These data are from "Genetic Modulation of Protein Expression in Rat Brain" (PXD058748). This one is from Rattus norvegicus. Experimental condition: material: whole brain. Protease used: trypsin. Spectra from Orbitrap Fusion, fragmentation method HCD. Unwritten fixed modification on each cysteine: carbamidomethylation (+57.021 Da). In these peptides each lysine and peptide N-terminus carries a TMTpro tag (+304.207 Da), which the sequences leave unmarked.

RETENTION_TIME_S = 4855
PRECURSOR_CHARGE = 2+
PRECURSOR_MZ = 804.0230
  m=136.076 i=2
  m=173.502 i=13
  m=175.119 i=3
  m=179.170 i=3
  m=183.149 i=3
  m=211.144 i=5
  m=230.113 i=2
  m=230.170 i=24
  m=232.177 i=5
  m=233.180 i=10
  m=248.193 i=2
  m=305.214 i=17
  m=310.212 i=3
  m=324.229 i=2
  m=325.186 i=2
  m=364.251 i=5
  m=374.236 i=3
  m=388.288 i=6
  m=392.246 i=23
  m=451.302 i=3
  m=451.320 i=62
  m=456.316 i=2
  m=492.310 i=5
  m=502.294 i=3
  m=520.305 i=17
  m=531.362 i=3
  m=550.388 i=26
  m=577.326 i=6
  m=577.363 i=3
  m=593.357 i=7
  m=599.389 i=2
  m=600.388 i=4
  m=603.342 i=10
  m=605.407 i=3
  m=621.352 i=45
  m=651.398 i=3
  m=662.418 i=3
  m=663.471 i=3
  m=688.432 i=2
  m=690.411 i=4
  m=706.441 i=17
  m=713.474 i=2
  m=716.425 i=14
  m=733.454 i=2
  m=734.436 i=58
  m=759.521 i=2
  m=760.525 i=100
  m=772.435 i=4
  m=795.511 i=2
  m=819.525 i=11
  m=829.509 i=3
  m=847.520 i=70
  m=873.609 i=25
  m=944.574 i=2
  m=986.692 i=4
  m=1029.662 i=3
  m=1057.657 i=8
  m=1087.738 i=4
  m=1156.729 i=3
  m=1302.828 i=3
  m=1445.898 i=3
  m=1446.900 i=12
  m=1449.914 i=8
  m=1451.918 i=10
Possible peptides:
#1 SQTILPLVK, probability 0.99
Chemical formula: C62[13C]14H133N13[15N]4O19
Matched intensity: 78%
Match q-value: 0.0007
Order not fixed by the main ion series: none
Peak identities: int LP-CO 183.149; int LP 211.144; int QT 230.113; whole tag 305.214; int PLV 310.212; int ILP 324.229; a1 364.251; b1 392.246; y1 451.320; a2 492.310; b2-H2O 502.294; b2 520.305; y2 550.388; a3 593.357; b3-H2O 603.342; b3 621.352; y3 663.471; a4 706.441; b4-H2O 716.425; b4 734.436; y4 760.525; p-NH3++ 795.511; a5 819.525; b5-H2O 829.509; b5 847.520; y5 873.609; b6 944.574; y6 986.692; a7 1029.662; b7 1057.657; y7 1087.738; b8 1156.729